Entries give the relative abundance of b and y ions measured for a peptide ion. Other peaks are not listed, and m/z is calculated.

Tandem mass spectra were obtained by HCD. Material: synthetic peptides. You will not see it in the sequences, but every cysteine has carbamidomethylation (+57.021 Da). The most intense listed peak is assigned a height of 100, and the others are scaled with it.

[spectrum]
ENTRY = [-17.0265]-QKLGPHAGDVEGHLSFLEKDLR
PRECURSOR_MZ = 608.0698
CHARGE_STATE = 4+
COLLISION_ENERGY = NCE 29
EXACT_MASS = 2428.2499
|Mass|height %|Annotation|
|:---|:---|:---|
|175.1190|5|y1|
|240.1343|25|b2|
|258.1415|1|b8+++|
|266.1661|5|y4++|
|288.2030|100|y2|
|322.6794|19|b6++|
|353.2183|22|b3|
|358.1979|5|b7++|
|386.7086|2|b8++|
|387.2294|2|y6++|
|403.2299|14|y3|
|410.2398|8|b4|
|419.9032|9|y10+++|
|437.2143|15|b13+++|
|438.9103|15|y11+++|
|444.2221|15|b9++|
|460.7636|2|y7++|
|474.9090|4|b14+++|
|481.9245|4|y12+++|
|493.7563|8|b10++|
|503.9197|13|b15+++|
|514.9473|16|y13+++|
|531.3250|18|y4|
|552.9425|2|b16+++|
|553.2897|3|y14+++|
|558.2776|5|b11++|
|560.8217|17|y9++|
|572.2968|6|y15+++|
|586.7884|5|b12++|
|595.9758|11|y16+++|
|629.3511|10|y10++|
|641.6622|14|y17+++|
|644.3515|10|b6|
|655.3178|21|b13++|
|657.8619|30|y11++|
|660.3675|21|y5|
|674.0131|16|y18+++|
|693.0202|44|y19+++|
|711.8599|7|b14++|
|714.6920|49|b20+++|
|722.3832|22|y12++|
|730.7149|31|y20+++|
|755.3759|10|b15++|
|771.9174|7|y13++|
|772.4100|8|b8|
|773.4516|12|y6|
|828.9101|10|b16++|
|857.9416|15|y15++|
|885.4521|9|b17++|
|887.4370|18|b9|
|893.4601|17|y16++|
|920.5200|11|y7|
|949.9734|7|b18++|
|961.9896|2|y17++|
|986.5054|5|b10|
|1007.5520|22|y8|
|1115.5480|6|b11|
|1120.6361|7|y9|
|1172.5695|7|b12|

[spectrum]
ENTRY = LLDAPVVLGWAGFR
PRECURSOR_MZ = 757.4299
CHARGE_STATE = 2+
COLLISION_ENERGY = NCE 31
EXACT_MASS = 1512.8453
|Mass|height %|Annotation|
|:---|:---|:---|
|175.1190|16|y1|
|227.1754|24|b2|
|342.2024|76|b3|
|379.2088|5|y3|
|413.2395|14|b4|
|450.2459|6|y4|
|510.2922|5|b5|
|551.3138|18|y10++|
|609.3607|6|b6|
|636.3253|9|y5|
|693.3467|61|y6|
|708.4291|6|b7|
|806.4308|43|y7|
|905.4992|32|y8|
|1004.5676|13|y9|
|1101.6204|100|y10|
|1172.6575|13|y11|
|1287.6844|31|y12|

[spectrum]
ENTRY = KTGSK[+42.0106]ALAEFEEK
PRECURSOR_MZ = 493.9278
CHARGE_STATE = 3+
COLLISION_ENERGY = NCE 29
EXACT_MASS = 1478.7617
|Mass|height %|Annotation|
|:---|:---|:---|
|147.1128|6|y1|
|230.1499|1|b2|
|272.6581|23|b5++|
|276.1554|17|y2|
|308.1767|18|b6++|
|364.7187|4|b7++|
|376.6767|2|y6++|
|400.2372|2|b8++|
|405.1980|8|y3|
|433.2187|3|y7++|
|544.3090|32|b5|
|552.2664|37|y4|
|615.3461|94|b6|
|681.3090|49|y5|
|728.4301|28|b7|
|752.3461|100|y6|
|799.4672|8|b8|
|865.4302|29|y7|
|928.5098|3|b9|
|936.4673|10|y8|